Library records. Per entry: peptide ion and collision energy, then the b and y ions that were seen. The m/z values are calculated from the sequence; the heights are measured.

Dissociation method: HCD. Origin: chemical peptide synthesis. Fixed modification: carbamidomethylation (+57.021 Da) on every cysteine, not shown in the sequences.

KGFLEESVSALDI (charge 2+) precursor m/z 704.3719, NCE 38
1048.53 28 [b10],
977.49 15 [b9],
890.46 31 [b8],
791.39 50 [b7],
704.36 35 [b6],
575.32 21 [b5],
489.25 20 [b9(2+)],
446.28 22 [b4],
396.20 5 [b7(2+)],
360.21 8 [y3],
333.19 9 [b3],
247.13 100 [y2],
132.10 57 [y1]

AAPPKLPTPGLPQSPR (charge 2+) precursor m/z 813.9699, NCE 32
1387.81 13 [y13],
1290.75 4 [y12],
1162.66 13 [y11],
1049.57 75 [y10],
952.52 2 [y9],
851.47 8 [y8],
742.93 100 [y14(2+)],
694.41 6 [y13(2+)],
645.88 2 [y12(2+)],
584.32 4 [y5],
581.83 1 [y11(2+)],
578.37 12 [b6],
426.24 2 [y8(2+)],
272.17 1 [y2],
240.13 2 [b3]

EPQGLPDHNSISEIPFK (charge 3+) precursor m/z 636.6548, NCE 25
1034.55 2 [y9],
920.51 3 [y8],
841.43 3 [y15(2+)],
833.48 1 [y7],
777.40 21 [y14(2+)],
748.89 5 [y13(2+)],
720.39 16 [y6],
692.35 100 [y12(2+)],
643.82 3 [y11(2+)],
633.36 2 [y5],
586.31 8 [y10(2+)],
504.32 4 [y4],
391.23 15 [y3],
147.11 2 [y1]

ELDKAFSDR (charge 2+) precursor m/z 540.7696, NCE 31
906.42 5 [b8],
838.41 48 [y7],
723.38 28 [y6],
704.36 2 [b6],
595.28 100 [y5],
557.29 9 [b5],
524.25 66 [y4],
486.26 4 [b4],
476.25 23 [y8(2+)],
419.71 34 [y7(2+)],
377.18 19 [y3],
362.19 26 [y6(2+)],
358.16 4 [b3],
298.15 2 [y5(2+)],
290.15 5 [y2],
243.13 7 [b2],
175.12 38 [y1]

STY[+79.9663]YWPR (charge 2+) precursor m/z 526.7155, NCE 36
965.39 7 [y6],
864.34 95 [y5],
621.31 87 [y4],
595.18 3 [b4],
483.20 7 [y6(2+)],
458.25 47 [y3],
432.12 17 [b3],
272.17 100 [y2],
189.09 17 [b2],
175.12 30 [y1]

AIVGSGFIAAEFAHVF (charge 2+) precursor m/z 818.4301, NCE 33
1451.73 8 [y14],
1352.66 16 [y13],
1295.64 4 [y12],
1208.61 9 [y11],
1151.59 7 [y10],
1004.52 20 [y9],
891.44 33 [y8],
820.40 18 [y7],
749.36 8 [y6],
745.42 2 [b8],
726.37 23 [y14(2+)],
632.34 10 [b7],
620.32 18 [y5],
473.25 18 [y4],
428.25 4 [b5],
402.21 47 [y3],
341.22 7 [b4],
284.20 11 [b3],
265.15 8 [y2],
185.13 100 [b2],
166.09 19 [y1]

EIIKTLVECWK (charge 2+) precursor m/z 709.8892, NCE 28
1272.67 4 [b10],
1176.64 26 [y9],
1086.59 7 [b9],
1063.56 53 [y8],
935.47 100 [y7],
926.56 5 [b8],
834.42 33 [y6],
797.51 5 [b7],
721.33 25 [y5],
698.44 5 [b6],
645.37 9 [y10(2+)],
622.27 24 [y4],
588.83 38 [y9(2+)],
585.36 10 [b5],
532.28 30 [y8(2+)],
493.22 17 [y3],
484.31 6 [b4],
356.22 8 [b3],
333.19 12 [y2],
243.13 41 [b2],
147.11 11 [y1]

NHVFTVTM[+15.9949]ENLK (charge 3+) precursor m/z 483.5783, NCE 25
850.43 8 [y7],
799.41 2 [b7],
751.37 100 [y6],
698.36 14 [b6],
651.81 1 [b11(2+)],
650.32 45 [y5],
599.29 62 [b5],
503.28 20 [y4],
498.25 19 [b4],
425.72 5 [y7(2+)],
400.21 6 [b7(2+)],
376.19 49 [y6(2+)],
374.24 6 [y3],
351.18 20 [b3],
325.66 4 [y5(2+)],
300.15 5 [b5(2+)],
260.20 2 [y2],
252.11 15 [b2],
147.11 7 [y1]

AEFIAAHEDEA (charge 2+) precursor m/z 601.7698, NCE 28
1131.50 2 [y10],
1113.48 8 [b10],
1002.45 49 [y9],
984.44 17 [b9],
869.42 2 [b8],
855.38 39 [y8],
742.30 75 [y7],
740.37 2 [b7],
671.26 23 [y6],
603.31 3 [b6],
600.23 20 [y5],
557.25 1 [b10(2+)],
532.28 4 [b5],
501.73 9 [y9(2+)],
492.72 4 [b9(2+)],
463.17 1 [y4],
461.24 7 [b4],
428.20 2 [y8(2+)],
348.16 58 [b3],
219.10 4 [y2],
201.09 100 [b2]

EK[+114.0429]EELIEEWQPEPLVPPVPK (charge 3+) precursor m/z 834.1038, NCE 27
1654.76 3 [b12],
1428.66 22 [b10],
1300.61 10 [b9],
1200.70 4 [y11],
1114.53 38 [b8],
1072.64 100 [y10],
985.48 11 [b7],
982.49 2 [b15(2+)],
975.59 4 [y9],
856.44 16 [b6],
846.54 53 [y8],
749.49 2 [y7],
743.36 8 [b5],
714.84 4 [b10(2+)],
650.81 3 [b9(2+)],
636.41 6 [y6],
630.27 3 [b4],
557.77 3 [b8(2+)],
537.34 86 [y5],
536.82 27 [y10(2+)],
501.23 3 [b3],
493.25 2 [b7(2+)],
428.72 1 [b6(2+)],
423.78 31 [y8(2+)],
372.18 5 [b5(2+)],
244.17 13 [y2],
147.11 2 [y1]

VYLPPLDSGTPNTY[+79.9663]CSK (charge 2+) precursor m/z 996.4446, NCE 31
1616.67 4 [y14],
1519.61 6 [y13],
1422.56 2 [y12],
1309.48 3 [y11],
1194.45 8 [y10],
1107.42 3 [y9],
1050.40 2 [y8],
949.35 18 [y7],
865.38 2 [y15(2+)],
852.30 1 [y6],
808.84 100 [y14(2+)],
760.31 8 [y13(2+)],
738.25 3 [y5],
637.21 3 [y4],
394.18 5 [y3],
376.22 3 [b3],
263.14 21 [b2],
234.14 3 [y2],
147.11 2 [y1]

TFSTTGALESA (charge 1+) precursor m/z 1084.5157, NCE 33
908.44 16 [b9],
836.40 6 [y9],
779.39 30 [b8],
666.31 68 [b7],
595.27 18 [b6],
538.25 12 [b5],
490.25 14 [y5],
437.20 12 [b4],
336.16 60 [b3],
306.13 24 [y3],
249.12 100 [b2],
177.09 18 [y2]

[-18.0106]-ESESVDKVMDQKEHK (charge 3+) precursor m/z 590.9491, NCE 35
1142.60 5 [y9],
1102.47 26 [b10],
1014.50 44 [y8],
987.45 7 [b9],
915.44 80 [y7],
856.40 51 [b8],
812.87 15 [b14(2+)],
784.39 68 [y6],
757.34 10 [b7],
722.37 76 [y12(2+)],
678.85 48 [y11(2+)],
669.37 35 [y5],
629.32 100 [y10(2+)],
571.80 50 [y9(2+)],
541.31 25 [y4],
514.21 17 [b5],
507.76 22 [y8(2+)],
458.22 24 [y7(2+)],
415.15 66 [b4],
413.21 40 [y3],
392.70 11 [y6(2+)],
335.19 20 [y5(2+)],
328.11 49 [b3],
284.17 74 [y2],
199.07 86 [b2],
147.11 62 [y1]